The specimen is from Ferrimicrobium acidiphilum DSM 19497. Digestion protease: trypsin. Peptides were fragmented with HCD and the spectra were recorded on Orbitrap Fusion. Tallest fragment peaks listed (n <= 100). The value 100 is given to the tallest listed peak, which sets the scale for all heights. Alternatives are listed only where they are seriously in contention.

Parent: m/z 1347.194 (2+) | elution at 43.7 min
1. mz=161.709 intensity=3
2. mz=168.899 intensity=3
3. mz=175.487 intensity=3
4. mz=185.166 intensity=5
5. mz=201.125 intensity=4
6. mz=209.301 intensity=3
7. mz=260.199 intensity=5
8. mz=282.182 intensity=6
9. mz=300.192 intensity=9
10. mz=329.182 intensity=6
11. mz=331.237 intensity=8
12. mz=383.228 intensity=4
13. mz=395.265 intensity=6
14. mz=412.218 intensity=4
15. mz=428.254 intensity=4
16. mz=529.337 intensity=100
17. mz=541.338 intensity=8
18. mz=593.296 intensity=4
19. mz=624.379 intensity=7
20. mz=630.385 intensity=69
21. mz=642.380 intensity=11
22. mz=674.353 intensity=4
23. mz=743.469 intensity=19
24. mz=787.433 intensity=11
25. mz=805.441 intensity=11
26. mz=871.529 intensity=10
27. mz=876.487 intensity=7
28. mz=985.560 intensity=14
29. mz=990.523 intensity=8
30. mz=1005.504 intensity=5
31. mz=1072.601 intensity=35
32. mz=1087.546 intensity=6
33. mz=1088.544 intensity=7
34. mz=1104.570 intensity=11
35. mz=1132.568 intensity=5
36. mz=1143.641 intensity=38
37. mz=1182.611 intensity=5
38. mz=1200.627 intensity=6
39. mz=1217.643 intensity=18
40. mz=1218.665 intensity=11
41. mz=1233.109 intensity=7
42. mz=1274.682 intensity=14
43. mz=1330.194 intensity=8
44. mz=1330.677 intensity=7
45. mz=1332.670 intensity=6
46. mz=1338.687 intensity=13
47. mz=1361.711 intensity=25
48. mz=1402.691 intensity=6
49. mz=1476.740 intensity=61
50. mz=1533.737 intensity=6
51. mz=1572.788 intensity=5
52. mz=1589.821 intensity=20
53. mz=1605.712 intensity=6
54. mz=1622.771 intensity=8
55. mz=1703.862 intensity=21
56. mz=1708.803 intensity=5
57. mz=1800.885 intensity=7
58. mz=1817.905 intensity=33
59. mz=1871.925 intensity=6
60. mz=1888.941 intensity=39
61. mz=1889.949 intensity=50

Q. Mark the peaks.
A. 260.199: y2 | 331.237: y3 | 529.337: y5 | 630.385: y6 | 743.469: y7 | 871.529: y8 | 985.560: y9 | 1072.601: y10 | 1143.641: y11 | 1274.682: y12 | 1361.711: y13 | 1476.740: y14 | 1589.821: y15 | 1703.862: y16 | 1817.905: y17 | 1888.941: y18 | 300.192: b3 | 541.338: b5 | 642.380: b6 | 805.441: b7 | 876.487: b8 | 990.523: b9 | 1104.570: b10 | 1217.643: b11 | 1332.670: b12 | 1708.803: b16 | 1572.788: y15-NH3 | 1800.885: y17-NH3 | 1871.925: y18-NH3 | 1132.568: y21-NH3++ | 282.182: b3-H2O | 395.265: b4-H2O | 624.379: b6-H2O | 787.433: b7-H2O | 1087.546: b10-NH3 | 1200.627: b11-NH3 | 1402.691: b13-NH3 | 1533.737: b14-NH3 | 185.166: a2 | 1338.687: precursor-NH3++ | 201.125: internal IS | 329.182: internal SLQ | 383.228: internal PTAI | 1088.544: b10-NH3 iso1 | 1889.949: y18 iso1

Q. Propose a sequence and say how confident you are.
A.
1. VISLQTYANNIDSMASNQITPTAIK [near certain, 99%]

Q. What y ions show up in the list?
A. y2, y3, y5, y6, y7, y8, y9, y10, y11, y12, y13, y14, y15, y16, y17 and y18.

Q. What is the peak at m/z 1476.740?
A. m/z 1476.740 is assigned as y14, that is, the last 14 residues (DSMASNQITPTAIK), charge 1+.

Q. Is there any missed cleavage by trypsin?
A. Zero missed sites.

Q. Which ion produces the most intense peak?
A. m/z 529.337 is labelled y5, which refers to the last 5 residues (PTAIK), charge 1+.